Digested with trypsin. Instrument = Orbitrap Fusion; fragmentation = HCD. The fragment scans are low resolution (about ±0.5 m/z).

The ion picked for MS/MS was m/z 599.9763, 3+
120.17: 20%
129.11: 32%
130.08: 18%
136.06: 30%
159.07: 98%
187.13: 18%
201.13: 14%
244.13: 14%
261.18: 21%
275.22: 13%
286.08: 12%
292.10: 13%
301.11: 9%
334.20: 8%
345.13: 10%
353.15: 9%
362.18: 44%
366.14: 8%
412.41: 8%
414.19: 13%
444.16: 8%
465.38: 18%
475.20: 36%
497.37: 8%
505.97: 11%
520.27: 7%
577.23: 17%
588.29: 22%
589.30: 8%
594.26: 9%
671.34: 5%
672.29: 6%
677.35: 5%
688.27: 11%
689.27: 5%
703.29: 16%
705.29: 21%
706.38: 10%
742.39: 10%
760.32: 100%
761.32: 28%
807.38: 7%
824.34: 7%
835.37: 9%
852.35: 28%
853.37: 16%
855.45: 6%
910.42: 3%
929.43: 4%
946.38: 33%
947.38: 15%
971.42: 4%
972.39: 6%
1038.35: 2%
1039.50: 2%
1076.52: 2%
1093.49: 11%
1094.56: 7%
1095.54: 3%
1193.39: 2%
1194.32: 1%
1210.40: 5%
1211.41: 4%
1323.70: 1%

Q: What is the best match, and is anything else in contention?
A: GKDLYQFWGDIITNK
Estimated probability: 99%

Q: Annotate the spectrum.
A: y2 = 261.18, y3 = 362.18, y4 = 475.20, y5 = 588.29, y6 = 703.29, y7 = 760.32, y8 = 946.38, y9 = 1093.49, y13 2+ = 807.38, b3 = 301.11, b4 = 414.19, b5 = 577.23, b6 = 705.29, b6 2+ = 353.15, b7 = 852.35, b8 = 1038.35, b10 = 1210.40, b11 = 1323.70, y1-H2O = 129.11, y2-NH3 = 244.13, y3-NH3 = 345.13, y7-H2O = 742.39, y8-NH3 = 929.43, b6-NH3 = 688.27, b7-NH3 = 835.37, a6 = 677.35, precursor-H2O 3+ = 594.26, Y immonium = 136.06, W immonium = 159.07, y5 M+1 = 589.30, b6-NH3 M+1 = 689.27, b6 M+1 = 706.38, y7 M+1 = 761.32, b7 M+1 = 853.37, y8 M+1 = 947.38, y9 M+1 = 1094.56, b10 M+1 = 1211.41

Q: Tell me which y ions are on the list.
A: y2, y3, y4, y5, y6, y7, y8, y9 and y13.